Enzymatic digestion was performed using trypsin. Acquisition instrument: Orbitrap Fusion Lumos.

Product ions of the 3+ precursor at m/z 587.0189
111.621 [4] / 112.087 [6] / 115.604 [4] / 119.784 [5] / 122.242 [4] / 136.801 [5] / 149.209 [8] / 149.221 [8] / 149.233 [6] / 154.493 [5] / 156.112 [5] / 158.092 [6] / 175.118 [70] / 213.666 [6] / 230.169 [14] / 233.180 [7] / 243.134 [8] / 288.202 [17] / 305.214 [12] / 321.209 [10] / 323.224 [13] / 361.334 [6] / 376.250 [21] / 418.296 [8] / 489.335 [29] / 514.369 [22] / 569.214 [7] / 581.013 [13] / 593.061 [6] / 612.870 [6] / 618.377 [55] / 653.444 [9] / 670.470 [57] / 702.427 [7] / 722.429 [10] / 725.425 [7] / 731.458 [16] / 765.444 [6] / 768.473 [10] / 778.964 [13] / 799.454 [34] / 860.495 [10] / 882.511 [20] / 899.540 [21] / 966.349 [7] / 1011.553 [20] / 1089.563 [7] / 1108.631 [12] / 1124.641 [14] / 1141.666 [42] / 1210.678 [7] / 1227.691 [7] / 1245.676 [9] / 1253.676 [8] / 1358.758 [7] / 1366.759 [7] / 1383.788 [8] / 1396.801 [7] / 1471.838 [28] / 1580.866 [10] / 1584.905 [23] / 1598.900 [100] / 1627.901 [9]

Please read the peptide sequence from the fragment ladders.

A precursor at m/z 587.0189 with charge 3+ means a neutral mass of 1758.035 Da.

The y ions, taken from the C-terminus, build up from water plus a proton (19.018):
y1 175.118: +156.100 = R
y2 288.202: +113.084 = L/I
y4 514.369: +226.167 = a gap consistent with L/I + L/I
y5 670.470: +156.101 = R
y7 899.540: +229.070 = a mass that would fit D + N
y9 1141.666: +242.126 = a mass that would fit E + L/I
y11 1383.788: +242.122 = a mass that would fit E + L/I
End of the y ladder to MH+: 375.25 = A with the terminal +304.21

b series, N-terminal end first, starting from the mass of a proton (1.007):
b1 376.250: +375.243 = A with the terminal +304.21
b2 489.335: +113.085 = L/I
b3 618.377: +129.042 = E
b4 731.458: +113.081 = L/I
b5 860.495: +129.037 = E
b7 1089.563: +229.068 = a mass that would fit D + N
b8 1245.676: +156.113 = R
b9 1358.758: +113.082 = L/I
b10 1471.838: +113.080 = L/I
From the last b ion to the whole peptide (MH+ - H2O): 269.19 = a mass that would fit L/I + R

That gives (tmtpro)-ALELE(229.068 Da)RLLLR; these steps do not settle the rest. Read L as L or I.

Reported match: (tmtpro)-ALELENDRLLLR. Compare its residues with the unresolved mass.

- ND: calculated 229.070, observed 229.068
Calculated mass 1758.032 Da; observed 1758.035 Da.

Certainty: secure, 99%
What each peak is:
* 175.118 = y1
* 288.202 = y2
* 514.369 = y4
* 670.470 = y5
* 899.540 = y7
* 1141.666 = y9
* 1383.788 = y11
* 376.250 = b1
* 489.335 = b2
* 618.377 = b3
* 731.458 = b4
* 860.495 = b5
* 1089.563 = b7
* 1245.676 = b8
* 1358.758 = b9
* 1471.838 = b10
* 158.092 = y1-NH3
* 653.444 = y5-NH3
* 768.473 = y6-NH3
* 882.511 = y7-NH3
* 1011.553 = y8-NH3
* 1124.641 = y9-NH3
* 1253.676 = y10-NH3
* 1366.759 = y11-NH3
* 581.013 = parent-H2O 3+
* 243.134 = int LE
* 112.087 = Imm-R-NH3
* 305.214 = tag ion